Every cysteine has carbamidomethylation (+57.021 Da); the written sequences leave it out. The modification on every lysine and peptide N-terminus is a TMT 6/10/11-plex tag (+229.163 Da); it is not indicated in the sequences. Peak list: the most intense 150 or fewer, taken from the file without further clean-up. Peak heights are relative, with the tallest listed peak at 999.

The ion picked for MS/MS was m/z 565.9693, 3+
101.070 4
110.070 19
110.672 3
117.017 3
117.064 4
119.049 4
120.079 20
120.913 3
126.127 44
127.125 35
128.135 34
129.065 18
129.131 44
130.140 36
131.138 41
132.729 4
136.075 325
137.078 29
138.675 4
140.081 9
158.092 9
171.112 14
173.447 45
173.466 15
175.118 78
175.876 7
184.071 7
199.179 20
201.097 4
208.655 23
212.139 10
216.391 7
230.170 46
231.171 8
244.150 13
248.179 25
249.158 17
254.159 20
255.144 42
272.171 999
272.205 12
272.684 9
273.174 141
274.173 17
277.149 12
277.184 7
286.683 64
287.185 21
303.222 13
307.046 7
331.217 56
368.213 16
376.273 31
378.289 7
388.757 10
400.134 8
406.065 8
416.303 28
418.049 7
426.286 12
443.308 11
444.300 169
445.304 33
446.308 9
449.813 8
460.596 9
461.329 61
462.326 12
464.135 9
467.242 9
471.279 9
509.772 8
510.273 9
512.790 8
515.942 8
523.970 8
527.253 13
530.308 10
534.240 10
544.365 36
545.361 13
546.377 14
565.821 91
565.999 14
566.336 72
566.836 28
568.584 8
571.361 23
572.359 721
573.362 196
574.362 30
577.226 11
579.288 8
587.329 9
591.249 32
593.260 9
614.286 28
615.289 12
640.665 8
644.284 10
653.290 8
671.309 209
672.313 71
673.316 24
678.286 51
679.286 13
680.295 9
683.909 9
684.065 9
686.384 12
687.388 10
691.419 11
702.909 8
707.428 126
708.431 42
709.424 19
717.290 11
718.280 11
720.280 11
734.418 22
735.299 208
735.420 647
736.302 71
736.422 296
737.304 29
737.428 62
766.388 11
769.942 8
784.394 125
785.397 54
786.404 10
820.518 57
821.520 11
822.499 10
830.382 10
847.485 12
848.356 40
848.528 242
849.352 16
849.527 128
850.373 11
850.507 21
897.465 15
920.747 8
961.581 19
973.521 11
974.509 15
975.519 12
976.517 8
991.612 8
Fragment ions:
m/z 175.118: y1
m/z 272.171: y2
m/z 591.249: y5
m/z 678.286: y6
m/z 735.299: y7
m/z 331.217: b1
m/z 444.300: b2
m/z 572.359: b3
m/z 735.420: b4
m/z 961.581: b6
m/z 158.092: y1-NH3
m/z 254.159: y2-H2O
m/z 255.144: y2-NH3
m/z 527.253: y5-CH4SO
m/z 614.286: y6-CH4SO
m/z 671.309: y7-CH4SO
m/z 717.290: y7-H2O
m/z 718.280: y7-NH3
m/z 784.394: y8-CH4SO
m/z 830.382: y8-H2O
m/z 426.286: b2-H2O
m/z 303.222: a1
m/z 416.303: a2
m/z 544.365: a3
m/z 707.428: a4
m/z 171.112: IG internal
m/z 101.070: Imm-Q
m/z 136.075: Imm-Y
m/z 230.170: intact tag
m/z 126.127: tag reporter
m/z 127.125: tag reporter
m/z 128.135: tag reporter
m/z 129.131: tag reporter
m/z 130.140: tag reporter
m/z 131.138: tag reporter
m/z 137.078: Imm-Y isotope
m/z 231.171: intact tag isotope
m/z 273.174: y2 isotope
m/z 445.304: b2 isotope
m/z 446.308: b2 2nd isotope
m/z 573.362: b3 isotope
m/z 574.362: b3 2nd isotope
m/z 615.289: y6-CH4SO isotope
m/z 672.313: y7-CH4SO isotope
m/z 673.316: y7-CH4SO 2nd isotope
m/z 679.286: y6 isotope
m/z 680.295: y6 2nd isotope
m/z 708.431: a4 isotope
m/z 736.302: y7 isotope
m/z 736.422: b4 isotope
m/z 737.304: y7 2nd isotope
m/z 737.428: b4 2nd isotope
m/z 785.397: y8-CH4SO isotope
m/z 786.404: y8-CH4SO 2nd isotope
Matches:
1. TIQYLIGSGM[Oxidation]DPR (0.99)
Modified residues: oxidation on M10 | Formula: C71[13C]4H123N18[15N]O23S | Precursor mass error: -0.2 ppm | Backbone bonds with an ion: 9 of 12 | Precursor neutral mass: 1694.886 Da | Residues whose order the peaks leave open: G9-D11

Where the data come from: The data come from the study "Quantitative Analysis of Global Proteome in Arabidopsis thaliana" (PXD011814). Sample: Arabidopsis thaliana. Sample conditions: material: seedling. Enzyme: trypsin. Which instrument and fragmentation? Q Exactive and HCD.